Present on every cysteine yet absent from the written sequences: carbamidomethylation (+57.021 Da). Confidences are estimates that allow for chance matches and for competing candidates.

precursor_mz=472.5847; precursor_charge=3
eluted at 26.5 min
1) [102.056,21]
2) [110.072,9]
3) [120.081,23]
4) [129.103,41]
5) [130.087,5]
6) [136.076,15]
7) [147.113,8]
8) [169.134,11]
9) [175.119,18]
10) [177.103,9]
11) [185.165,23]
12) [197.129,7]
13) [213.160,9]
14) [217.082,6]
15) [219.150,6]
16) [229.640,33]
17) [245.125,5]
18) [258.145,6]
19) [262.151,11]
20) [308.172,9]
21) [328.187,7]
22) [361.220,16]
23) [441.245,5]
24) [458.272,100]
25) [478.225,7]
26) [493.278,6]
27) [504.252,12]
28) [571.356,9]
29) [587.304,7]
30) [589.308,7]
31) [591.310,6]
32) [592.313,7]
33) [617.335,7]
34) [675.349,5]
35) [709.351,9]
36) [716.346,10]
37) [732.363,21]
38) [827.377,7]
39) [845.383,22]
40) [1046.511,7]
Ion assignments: nothing assigned
Peptide: none found
Neutral mass: 1414.732 Da

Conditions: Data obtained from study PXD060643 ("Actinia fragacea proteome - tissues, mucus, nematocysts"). Origin (species): Actinia fragacea. The sample: extract: SDT buffer protein extract, trypsin digest. Digestion of the proteins employed trypsin. Acquisition: HCD on Q Exactive HF.